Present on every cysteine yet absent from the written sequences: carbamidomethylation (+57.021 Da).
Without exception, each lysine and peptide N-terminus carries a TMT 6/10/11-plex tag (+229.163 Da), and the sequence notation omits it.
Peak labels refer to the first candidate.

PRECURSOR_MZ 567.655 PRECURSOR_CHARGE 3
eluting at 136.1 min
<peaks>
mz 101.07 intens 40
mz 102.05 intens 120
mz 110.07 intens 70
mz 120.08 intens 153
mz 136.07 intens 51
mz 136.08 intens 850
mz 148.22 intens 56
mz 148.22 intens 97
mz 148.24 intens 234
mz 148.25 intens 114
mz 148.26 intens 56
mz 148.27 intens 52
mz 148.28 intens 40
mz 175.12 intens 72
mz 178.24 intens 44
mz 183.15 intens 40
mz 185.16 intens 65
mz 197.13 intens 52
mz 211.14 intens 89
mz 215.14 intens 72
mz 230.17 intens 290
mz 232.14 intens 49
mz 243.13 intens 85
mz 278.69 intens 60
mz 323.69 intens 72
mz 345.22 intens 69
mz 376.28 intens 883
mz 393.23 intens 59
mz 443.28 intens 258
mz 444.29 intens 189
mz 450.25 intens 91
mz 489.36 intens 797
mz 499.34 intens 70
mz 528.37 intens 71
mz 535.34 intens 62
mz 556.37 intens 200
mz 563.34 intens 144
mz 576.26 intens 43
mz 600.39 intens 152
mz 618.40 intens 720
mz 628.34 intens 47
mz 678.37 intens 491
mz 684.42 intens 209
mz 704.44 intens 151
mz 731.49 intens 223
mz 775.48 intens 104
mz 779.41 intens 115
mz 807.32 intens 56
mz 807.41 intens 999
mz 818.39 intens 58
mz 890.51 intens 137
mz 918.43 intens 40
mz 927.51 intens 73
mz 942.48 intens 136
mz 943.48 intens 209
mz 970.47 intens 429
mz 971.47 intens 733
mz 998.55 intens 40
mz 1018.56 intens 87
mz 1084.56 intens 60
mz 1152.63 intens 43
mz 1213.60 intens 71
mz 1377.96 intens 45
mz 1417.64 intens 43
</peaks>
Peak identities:
- 102.05: Imm-E
- 136.08: Imm-Y
- 215.14: int. LE-CO
- 230.17: cleaved tag
- 243.13: int. LE
- 376.28: y1
- 393.23: b1
- 450.25: b2
- 489.36: y2
- 535.34: a3
- 563.34: b3
- 600.39: y3-H2O
- 618.40: y3
- 678.37: b4
- 731.49: y4
- 779.41: a5
- 807.41: b5
- 942.48: a6
- 970.47: b6
Top candidate: YGIDEYLELK
Confidence: 99%
Modifications: only the fixed ones | Calculated monoisotopic mass: 1699.9438 Da | Matched intensity: 59% | Bonds covered: 9 of 9 | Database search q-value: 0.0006 | Precursor neutral mass: 1699.943 Da

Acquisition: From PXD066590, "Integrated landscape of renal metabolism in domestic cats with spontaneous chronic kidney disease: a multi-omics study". Species: Felis catus. Sample conditions: material: kidney medulla. The sample was digested using trypsin. Acquired on Orbitrap Fusion Lumos.